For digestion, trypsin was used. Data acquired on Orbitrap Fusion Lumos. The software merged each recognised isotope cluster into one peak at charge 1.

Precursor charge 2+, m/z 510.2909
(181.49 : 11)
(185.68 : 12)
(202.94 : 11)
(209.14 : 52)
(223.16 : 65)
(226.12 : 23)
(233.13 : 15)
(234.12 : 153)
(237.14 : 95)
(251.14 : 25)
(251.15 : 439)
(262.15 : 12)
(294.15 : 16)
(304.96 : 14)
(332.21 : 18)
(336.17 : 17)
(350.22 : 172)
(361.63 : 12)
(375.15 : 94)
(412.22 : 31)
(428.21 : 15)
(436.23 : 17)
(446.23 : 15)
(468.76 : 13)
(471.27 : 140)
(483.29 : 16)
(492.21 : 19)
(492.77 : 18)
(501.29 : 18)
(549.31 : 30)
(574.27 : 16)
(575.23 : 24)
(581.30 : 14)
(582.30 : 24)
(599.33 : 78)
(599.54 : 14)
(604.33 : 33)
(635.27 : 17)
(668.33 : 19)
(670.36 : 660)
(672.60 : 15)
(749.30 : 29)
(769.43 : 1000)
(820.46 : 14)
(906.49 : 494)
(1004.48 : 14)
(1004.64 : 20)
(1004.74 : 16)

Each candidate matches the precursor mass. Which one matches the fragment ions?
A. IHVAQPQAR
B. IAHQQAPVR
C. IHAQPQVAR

A, i.e. IHVAQPQAR. Counting the matched b and y ions gives 8 for A, 1 for B and 3 for C.

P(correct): 99%
Peak annotations: internal-HV-CO at 209.14 | a2 at 223.16 | internal-QP at 226.12 | internal-HV at 237.14 | b2 at 251.15 | b3-H2O at 332.21 | b3 at 350.22 | internal-HVAQ at 436.23 | y4 at 471.27 | prec-H2O++ at 501.29 | b5 at 549.31 | y5-NH3 at 582.30 | y5 at 599.33 | y6 at 670.36 | y7 at 769.43 | y8 at 906.49